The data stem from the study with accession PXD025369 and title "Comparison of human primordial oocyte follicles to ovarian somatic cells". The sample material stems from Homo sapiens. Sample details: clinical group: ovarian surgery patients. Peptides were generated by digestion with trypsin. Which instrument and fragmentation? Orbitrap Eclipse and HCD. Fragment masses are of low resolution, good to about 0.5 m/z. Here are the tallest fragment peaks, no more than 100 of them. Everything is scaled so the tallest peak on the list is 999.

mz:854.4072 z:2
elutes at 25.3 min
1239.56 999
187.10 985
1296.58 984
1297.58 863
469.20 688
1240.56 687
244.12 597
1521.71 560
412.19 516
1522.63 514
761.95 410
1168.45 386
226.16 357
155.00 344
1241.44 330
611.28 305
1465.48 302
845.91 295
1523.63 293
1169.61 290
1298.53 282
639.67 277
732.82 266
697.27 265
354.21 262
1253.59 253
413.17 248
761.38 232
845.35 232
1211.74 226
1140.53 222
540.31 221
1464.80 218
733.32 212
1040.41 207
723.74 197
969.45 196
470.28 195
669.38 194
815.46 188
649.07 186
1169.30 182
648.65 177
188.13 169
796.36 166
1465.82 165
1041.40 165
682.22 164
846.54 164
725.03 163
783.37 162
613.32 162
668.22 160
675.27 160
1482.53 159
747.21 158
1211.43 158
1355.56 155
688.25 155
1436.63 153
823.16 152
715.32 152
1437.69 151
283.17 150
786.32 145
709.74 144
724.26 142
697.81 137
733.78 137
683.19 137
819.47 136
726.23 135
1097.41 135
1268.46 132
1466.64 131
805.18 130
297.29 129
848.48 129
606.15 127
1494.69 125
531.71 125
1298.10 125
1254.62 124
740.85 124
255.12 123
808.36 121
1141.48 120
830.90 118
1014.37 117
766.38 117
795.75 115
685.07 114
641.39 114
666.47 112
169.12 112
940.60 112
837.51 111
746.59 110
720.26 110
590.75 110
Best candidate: DAGAPGAPGGKGDAGAPGER, 70%
Measured neutral mass: 1706.800 Da
Fragment assignments:
- 1239.56: y14
- 187.10: b2
- 1296.58: y15
- 1297.58: y15 isotope
- 469.20: b6
- 1240.56: y14 isotope
- 244.12: b3
- 1521.71: y18
- 412.19: b5
- 1522.63: y18 isotope
- 1168.45: y13
- 226.16: b3-H2O
- 732.82: y17 2+
- 761.38: y18 2+
- 845.35: parent-H2O 2+
- 540.31: b7
- 1464.80: y17
- 733.32: b10-H2O
- 470.28: b6 isotope
- 1169.30: y13 isotope
- 1014.37: y11
- 169.12: b2-H2O